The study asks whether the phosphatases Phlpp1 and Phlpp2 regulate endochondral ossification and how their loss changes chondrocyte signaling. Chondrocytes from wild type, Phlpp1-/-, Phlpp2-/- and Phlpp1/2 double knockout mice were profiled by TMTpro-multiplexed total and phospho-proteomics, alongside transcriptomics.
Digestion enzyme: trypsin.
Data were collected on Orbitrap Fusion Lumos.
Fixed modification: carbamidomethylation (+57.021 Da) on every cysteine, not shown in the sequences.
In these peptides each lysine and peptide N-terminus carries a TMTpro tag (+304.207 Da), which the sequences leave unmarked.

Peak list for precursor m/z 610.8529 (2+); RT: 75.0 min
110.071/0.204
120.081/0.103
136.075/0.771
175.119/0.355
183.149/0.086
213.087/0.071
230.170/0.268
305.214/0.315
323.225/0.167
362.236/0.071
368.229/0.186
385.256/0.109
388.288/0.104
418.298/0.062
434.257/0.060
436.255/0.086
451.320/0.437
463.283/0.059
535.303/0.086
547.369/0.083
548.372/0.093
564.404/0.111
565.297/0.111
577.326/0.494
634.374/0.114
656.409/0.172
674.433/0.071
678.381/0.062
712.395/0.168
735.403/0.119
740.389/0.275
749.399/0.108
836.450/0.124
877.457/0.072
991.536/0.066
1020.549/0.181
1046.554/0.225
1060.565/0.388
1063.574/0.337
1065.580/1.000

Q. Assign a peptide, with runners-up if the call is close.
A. {"MELGTPLR": 0.99}

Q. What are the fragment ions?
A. 175.119 -> y1; 305.214 -> cleaved tag; 368.229 -> y3-NH3; 656.409 -> y6; 836.450 -> b5; 735.403 -> b4; 565.297 -> b2; 385.256 -> y3; 436.255 -> b1; 678.381 -> b3

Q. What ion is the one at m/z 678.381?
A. m/z 678.381 represents b3, namely the first 3 residues (MEL), charge 1+.

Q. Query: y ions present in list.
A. y1, y3 and y6.